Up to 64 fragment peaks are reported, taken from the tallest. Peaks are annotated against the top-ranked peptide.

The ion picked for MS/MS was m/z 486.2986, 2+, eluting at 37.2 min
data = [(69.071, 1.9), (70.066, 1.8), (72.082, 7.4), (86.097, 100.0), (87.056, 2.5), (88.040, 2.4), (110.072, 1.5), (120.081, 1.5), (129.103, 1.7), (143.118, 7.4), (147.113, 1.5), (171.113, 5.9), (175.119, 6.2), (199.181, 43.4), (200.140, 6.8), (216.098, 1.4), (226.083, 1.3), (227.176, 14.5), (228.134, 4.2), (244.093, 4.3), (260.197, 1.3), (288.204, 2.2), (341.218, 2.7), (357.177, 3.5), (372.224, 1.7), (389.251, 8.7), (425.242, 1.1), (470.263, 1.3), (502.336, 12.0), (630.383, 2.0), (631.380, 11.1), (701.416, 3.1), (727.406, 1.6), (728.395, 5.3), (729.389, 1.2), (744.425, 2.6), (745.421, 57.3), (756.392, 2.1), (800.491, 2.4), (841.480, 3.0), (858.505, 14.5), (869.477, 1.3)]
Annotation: y1+ at 175.119, y2+ at 288.204, y3+ at 389.251, y4+ at 502.336, y5+ at 631.380, y6+ at 745.421, y7+ at 858.505, b2+ at 227.176, b3+ at 341.218, b4+ at 470.263, y3-NH3+ at 372.224, y6-H2O+ at 727.406, y6-NH3+ at 728.395, y7-NH3+ at 841.480, a2+ at 199.181, int LN-CO at 200.140, int NE-CO at 216.098, int NE-H2O at 226.083, int LN at 228.134, int NE at 244.093, int LNE at 357.177, L/I immonium at 86.097, N immonium at 87.056, y6-NH3+ 13C at 729.389
Top hit: ILNEITLR
Reliability: almost certain
Formula: C43H78N12O13
Precursor mass error: +1.6 ppm
Bonds covered: 7 of 7
Precursor neutral mass: 970.583 Da

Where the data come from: Derived from Photorhabdus laumondii. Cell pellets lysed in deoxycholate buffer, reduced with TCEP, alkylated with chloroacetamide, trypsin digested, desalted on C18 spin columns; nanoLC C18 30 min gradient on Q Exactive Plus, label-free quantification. Proteolysis was carried out with trypsin.